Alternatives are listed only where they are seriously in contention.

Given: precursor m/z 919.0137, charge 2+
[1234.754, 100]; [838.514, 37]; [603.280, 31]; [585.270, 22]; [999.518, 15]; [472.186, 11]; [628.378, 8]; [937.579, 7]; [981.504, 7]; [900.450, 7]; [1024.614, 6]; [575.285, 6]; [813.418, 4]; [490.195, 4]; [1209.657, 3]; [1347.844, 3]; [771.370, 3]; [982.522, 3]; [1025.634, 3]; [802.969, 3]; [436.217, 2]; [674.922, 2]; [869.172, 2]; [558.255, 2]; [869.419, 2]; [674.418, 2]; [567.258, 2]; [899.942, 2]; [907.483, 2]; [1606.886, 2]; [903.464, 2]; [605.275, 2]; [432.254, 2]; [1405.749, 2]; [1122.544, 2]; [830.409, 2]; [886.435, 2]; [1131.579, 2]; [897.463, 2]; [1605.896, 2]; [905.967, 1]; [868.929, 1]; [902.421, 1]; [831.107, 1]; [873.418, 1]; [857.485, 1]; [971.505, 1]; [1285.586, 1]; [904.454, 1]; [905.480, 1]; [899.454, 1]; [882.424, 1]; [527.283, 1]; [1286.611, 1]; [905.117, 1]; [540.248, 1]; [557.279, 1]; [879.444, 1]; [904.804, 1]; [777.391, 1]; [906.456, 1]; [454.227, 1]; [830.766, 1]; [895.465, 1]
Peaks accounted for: 432.25 -> y4, 628.38 -> y6 +PV, 838.51 -> y8 +PL, 937.58 -> y9 +V, 1024.61 -> y10 +S, 1234.75 -> y12 +PL, 1347.84 -> y13 +I, 674.42 -> y13++, 802.97 -> y16++ +EGA, 490.20 -> b5, 603.28 -> b6 +I, 813.42 -> b8 +PL, 900.45 -> b9 +S, 999.52 -> b10 +V, 1209.66 -> b12 +PL, 1605.90 -> b16, 472.19 -> b5-H2O, 585.27 -> b6-H2O, 882.42 -> b9-H2O, 981.50 -> b10-H2O, 575.29 -> a6, 674.92 -> y13++ isotope, 1606.89 -> b16 isotope
Candidates, best first:
  TMEGAIPLSVPLPVSIGR: 99%
Elemental formula: C82H141N21O24S | Calculated mass: 1836.0179 Da | Error: -2.8 ppm | Bond coverage: 9 of 17 | Precursor neutral mass: 1836.013 Da

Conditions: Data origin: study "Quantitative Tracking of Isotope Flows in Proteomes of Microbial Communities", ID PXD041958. Sample conditions: organism: acid mine drainage microbial community; material: biofilm; time: time point 0; setting: laboratory bioreactor, 40 °C, aerobic. The protease here was trypsin. Precursors were fragmented using CID; instrument: LTQ Orbitrap Velos.